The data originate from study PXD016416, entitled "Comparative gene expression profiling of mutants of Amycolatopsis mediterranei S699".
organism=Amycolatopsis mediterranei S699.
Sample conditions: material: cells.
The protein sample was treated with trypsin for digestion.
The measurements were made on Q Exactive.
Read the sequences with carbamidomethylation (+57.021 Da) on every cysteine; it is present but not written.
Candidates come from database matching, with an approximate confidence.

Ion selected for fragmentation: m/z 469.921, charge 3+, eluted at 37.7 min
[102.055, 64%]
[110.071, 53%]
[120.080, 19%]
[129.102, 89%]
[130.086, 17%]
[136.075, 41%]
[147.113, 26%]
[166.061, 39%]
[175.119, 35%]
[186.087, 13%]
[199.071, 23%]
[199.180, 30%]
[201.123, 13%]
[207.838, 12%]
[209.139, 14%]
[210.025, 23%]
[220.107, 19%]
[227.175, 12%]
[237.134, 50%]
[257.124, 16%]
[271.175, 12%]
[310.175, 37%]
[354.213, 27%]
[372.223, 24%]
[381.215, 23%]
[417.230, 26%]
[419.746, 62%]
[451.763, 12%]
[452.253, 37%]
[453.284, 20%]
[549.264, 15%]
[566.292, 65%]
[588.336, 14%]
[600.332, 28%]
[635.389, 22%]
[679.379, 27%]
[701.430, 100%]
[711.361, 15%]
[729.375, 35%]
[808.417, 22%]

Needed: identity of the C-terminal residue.
K, that is, lysine.

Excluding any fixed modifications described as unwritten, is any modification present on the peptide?
No modification to report.

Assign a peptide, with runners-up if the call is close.
KAATVEEINAAYK - high

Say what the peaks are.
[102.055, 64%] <imm E>
[110.071, 53%] <?>
[120.080, 19%] <?>
[129.102, 89%] <y(1)-H2O>
[130.086, 17%] <y(1)-NH3>
[136.075, 41%] <imm Y>
[147.113, 26%] <y(1)>
[166.061, 39%] <?>
[175.119, 35%] <?>
[186.087, 13%] <?>
[199.071, 23%] <?>
[199.180, 30%] <?>
[201.123, 13%] <?>
[207.838, 12%] <?>
[209.139, 14%] <?>
[210.025, 23%] <?>
[220.107, 19%] <?>
[227.175, 12%] <?>
[237.134, 50%] <?>
[257.124, 16%] <internal NAA>
[271.175, 12%] <b(3)>
[310.175, 37%] <y(2)>
[354.213, 27%] <b(4)-H2O>
[372.223, 24%] <b(4)>
[381.215, 23%] <y(3)>
[417.230, 26%] <?>
[419.746, 62%] <?>
[451.763, 12%] <?>
[452.253, 37%] <y(4)>
[453.284, 20%] <b(5)-H2O>
[549.264, 15%] <y(5)-NH3>
[566.292, 65%] <y(5)>
[588.336, 14%] <?>
[600.332, 28%] <b(6)>
[635.389, 22%] <?>
[679.379, 27%] <y(6)>
[701.430, 100%] <?>
[711.361, 15%] <b(7)-H2O>
[729.375, 35%] <b(7)>
[808.417, 22%] <y(7)>

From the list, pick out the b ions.
b3, b4, b6 and b7.

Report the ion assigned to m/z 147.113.
m/z 147.113 is labelled y(1), which refers to the last residue (K), charge 1+.

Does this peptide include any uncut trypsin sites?
Missed sites: 1, after K1.